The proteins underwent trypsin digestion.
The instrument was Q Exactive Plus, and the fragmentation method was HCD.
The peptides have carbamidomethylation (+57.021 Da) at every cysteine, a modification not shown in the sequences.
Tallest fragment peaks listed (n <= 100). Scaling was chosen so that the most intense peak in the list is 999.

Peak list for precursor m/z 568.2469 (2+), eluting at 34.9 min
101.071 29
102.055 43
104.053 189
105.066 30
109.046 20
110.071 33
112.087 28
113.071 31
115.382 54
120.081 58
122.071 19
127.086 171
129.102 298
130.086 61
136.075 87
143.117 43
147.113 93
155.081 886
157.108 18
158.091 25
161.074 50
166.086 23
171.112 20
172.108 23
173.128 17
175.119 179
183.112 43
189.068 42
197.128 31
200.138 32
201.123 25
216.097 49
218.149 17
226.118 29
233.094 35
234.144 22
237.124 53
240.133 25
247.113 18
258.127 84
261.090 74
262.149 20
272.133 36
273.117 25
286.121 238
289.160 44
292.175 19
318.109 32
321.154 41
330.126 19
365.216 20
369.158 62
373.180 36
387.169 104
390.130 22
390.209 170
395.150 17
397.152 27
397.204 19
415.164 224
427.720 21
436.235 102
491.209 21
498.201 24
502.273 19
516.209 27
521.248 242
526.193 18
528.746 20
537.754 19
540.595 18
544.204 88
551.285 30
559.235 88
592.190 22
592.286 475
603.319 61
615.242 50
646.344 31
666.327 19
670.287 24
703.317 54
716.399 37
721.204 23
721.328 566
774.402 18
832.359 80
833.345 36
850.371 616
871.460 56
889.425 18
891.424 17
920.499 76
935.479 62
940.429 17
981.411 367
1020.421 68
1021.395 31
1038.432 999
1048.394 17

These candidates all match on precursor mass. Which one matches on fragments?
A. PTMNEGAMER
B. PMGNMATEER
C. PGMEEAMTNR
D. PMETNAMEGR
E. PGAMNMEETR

C; PGMEEAMTNR.

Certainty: firm
Ion assignments: y9 = 1038.432 | b2 = 155.081 | y7 = 850.371 | y6 = 721.328 | y5 = 592.286 | y8 = 981.411 | y4 = 521.248 | b3 = 286.121 | b4 = 415.164 | immonium M = 104.053 | y1 = 175.119 | a2 = 127.086 | y3 = 390.209 | a4 = 387.169 | parent-H2O++ = 559.235 | b5 = 544.204 | a3 = 258.127 | y7-H2O = 832.359 | internal-ME = 261.090 | y9-H2O = 1020.421 | y6-H2O = 703.317 | internal-GM-CO = 161.074 | b6 = 615.242 | internal-TN = 216.097 | y2 = 289.160 | immonium E = 102.055 | internal-GM = 189.068 | y2-NH3 = 272.133 | y3-NH3 = 373.180 | y7-NH3 = 833.345 | internal-MT = 233.094 | internal-GME = 318.109 | immonium R-NH3 = 112.087 | a5 = 516.209 | b4-H2O = 397.152 | y1-NH3 = 158.091 | internal-MEE = 390.130 | y8++ = 491.209 | internal-EEA = 330.126 | y1-H2O = 157.108 | b5-H2O = 526.193